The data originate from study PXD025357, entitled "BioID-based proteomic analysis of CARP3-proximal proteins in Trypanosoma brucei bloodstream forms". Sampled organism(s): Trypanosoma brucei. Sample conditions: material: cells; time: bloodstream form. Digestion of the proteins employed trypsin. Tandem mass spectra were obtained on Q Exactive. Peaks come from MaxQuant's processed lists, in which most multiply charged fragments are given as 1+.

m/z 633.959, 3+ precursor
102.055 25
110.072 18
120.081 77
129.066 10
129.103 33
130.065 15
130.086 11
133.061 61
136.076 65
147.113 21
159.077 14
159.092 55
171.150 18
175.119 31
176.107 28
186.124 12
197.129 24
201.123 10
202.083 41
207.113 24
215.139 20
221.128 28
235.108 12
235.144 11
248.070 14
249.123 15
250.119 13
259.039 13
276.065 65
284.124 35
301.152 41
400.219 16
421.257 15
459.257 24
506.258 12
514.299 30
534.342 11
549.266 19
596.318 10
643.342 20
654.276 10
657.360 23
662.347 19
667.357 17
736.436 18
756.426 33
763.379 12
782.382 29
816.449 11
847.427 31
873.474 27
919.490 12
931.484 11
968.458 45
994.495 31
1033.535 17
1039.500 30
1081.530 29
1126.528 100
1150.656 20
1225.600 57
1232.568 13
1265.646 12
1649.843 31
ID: DC[Carbamidomethyl]VSNVVSAWDAHGPASK
Est. probability: 0.99
PTMs: carbamidomethylation on C2 | Theoretical neutral mass: 1898.8581 Da | Intensity explained: 38% | Bond coverage: 11 of 17 | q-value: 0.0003 | Source protein: non-specific serine/threonine protein kinase (10C8.160, Q587H5) | Position in protein: 551-568 | Species: Trypanosoma brucei | Precursor neutral mass: 1898.855 Da | Order not fixed by the main ion series: D1-C2, S4-V6, G14-S17
Assigned peaks: 147.113 (y1), 459.257 (y5), 596.318 (y6), 667.357 (y7), 782.382 (y8), 968.458 (y9), 1039.500 (y10), 1126.528 (y11), 1225.600 (y12), 763.379 (y15++), 276.065 (b2), 129.103 (y1-H2O), 130.086 (y1-NH3), 221.128 (y5-H2O++), 248.070 (a2), 301.152 (internal-VSN), 400.219 (internal-VSNV), 110.072 (imm H), 159.092 (imm W)